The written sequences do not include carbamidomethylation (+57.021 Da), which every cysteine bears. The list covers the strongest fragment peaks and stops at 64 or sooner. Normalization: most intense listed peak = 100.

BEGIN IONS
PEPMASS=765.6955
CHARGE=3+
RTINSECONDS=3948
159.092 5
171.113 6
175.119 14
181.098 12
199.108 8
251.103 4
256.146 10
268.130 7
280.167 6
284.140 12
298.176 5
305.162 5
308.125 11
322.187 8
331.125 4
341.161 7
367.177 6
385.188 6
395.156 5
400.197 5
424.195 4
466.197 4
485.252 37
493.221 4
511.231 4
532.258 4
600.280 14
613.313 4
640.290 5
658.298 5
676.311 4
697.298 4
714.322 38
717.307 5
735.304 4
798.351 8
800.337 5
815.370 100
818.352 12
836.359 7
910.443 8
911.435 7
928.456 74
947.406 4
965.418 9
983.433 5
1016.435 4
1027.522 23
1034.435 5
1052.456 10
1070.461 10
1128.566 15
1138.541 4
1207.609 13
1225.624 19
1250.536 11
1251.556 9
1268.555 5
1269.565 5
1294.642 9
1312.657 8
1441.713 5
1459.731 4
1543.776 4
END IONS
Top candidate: SGYSGPWTFSPTVLTNDYFR
Confidence: confident, 99%
Modifications: none
Elemental formula: C107H147N25O32
Theoretical neutral mass: 2294.0644 Da
Backbone bonds with an ion: 15 of 19
Protein: Cytochrome c peroxidase, mitochondrial (CCP1, Q4ING3)
Residues: 249-268
Species: Gibberella zeae
Order taken from the database: S1-Y3, G5-W7
Peak labels: 175.12 = y1 +R, 322.19 = y2 +F, 485.25 = y3 +Y, 600.28 = y4 +D, 714.32 = y5 +N, 815.37 = y6 +T, 928.46 = y7 +L, 1027.52 = y8 +V, 1128.57 = y9 +T, 1225.62 = y10 +P, 613.31 = y10++, 1312.66 = y11 +S, 1459.73 = y12 +F, 308.13 = b3 +SGY, 395.16 = b4 +S, 735.30 = b7 +GPW, 836.36 = b8 +T, 983.43 = b9 +F, 1070.46 = b10 +S, 1268.56 = b12 +PT, 305.16 = y2-NH3, 697.30 = y5-NH3, 798.35 = y6-NH3, 910.44 = y7-H2O, 911.44 = y7-NH3, 1207.61 = y10-H2O, 1294.64 = y11-H2O, 1441.71 = y12-H2O, 717.31 = b7-H2O, 818.35 = b8-H2O, 965.42 = b9-H2O, 1052.46 = b10-H2O, 171.11 = int PT-CO, 181.10 = int PT-H2O, 199.11 = int PT, 251.10 = int YS, 256.15 = int PW-CO, 280.17 = int PTV-H2O, 284.14 = int PW, 298.18 = int PTV, 331.13 = int TND, 341.16 = int GPW, 367.18 = int PWT-H2O, 385.19 = int PWT, 532.26 = int PWTF, 159.09 = imm(W), 1269.57 = b12 M+1

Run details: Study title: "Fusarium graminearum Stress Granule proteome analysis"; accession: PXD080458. Taxon: Fusarium graminearum. The sample: extract: stress granule-enriched fraction. enzyme=trypsin. Tandem mass spectra were obtained on Q Exactive.